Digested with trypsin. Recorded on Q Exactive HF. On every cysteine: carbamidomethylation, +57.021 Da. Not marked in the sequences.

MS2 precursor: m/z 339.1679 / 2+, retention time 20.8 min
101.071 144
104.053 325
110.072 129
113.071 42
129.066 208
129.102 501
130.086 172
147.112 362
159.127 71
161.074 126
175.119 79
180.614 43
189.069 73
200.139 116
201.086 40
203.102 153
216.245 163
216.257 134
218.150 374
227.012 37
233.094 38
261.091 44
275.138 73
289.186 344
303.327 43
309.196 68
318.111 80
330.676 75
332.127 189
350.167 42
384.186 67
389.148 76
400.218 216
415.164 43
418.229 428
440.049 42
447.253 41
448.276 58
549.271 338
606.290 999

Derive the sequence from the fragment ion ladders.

The precursor has m/z 339.1679 and charge 2+, which gives a neutral mass of 676.321 Da.

y-ion ladder, read starting at the C-terminus, from H2O plus a proton (19.018):
y1 147.112: +128.094 = K
y2 218.150: +71.038 = A
y3 289.186: +71.036 = A
y4 418.229: +129.043 = E
y5 549.271: +131.042 = M
y6 606.290: +57.019 = G
The last y ion falls 71.04 short of MH+, which corresponds to A

Reading from the N-terminal end, the b series starts at a proton (1.007):
b 129.066: +128.059 = a gap (could be Q, or A + G, in either order)
b 389.148: +260.082 = a gap (could be E + M, in either order)
Subtract the last b ion from the whole peptide (MH+, less water): 270.17 = a gap, not read here

Match = AGMEAAK, mass (calc.) = 676.321 Da.

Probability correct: 99%
Marked peaks: 147.112 y1; 218.150 y2; 289.186 y3; 418.229 y4; 549.271 y5; 275.138 y5 2+; 606.290 y6; 129.066 b2; 389.148 b4; 129.102 y1-H2O; 130.086 y1-NH3; 200.139 y2-H2O; 400.218 y4-H2O; 101.071 a2; 161.074 internal GM-CO; 189.069 internal GM; 201.086 internal EA; 233.094 internal ME-CO; 261.091 internal ME; 318.111 internal GME; 332.127 internal MEA; 104.053 imm M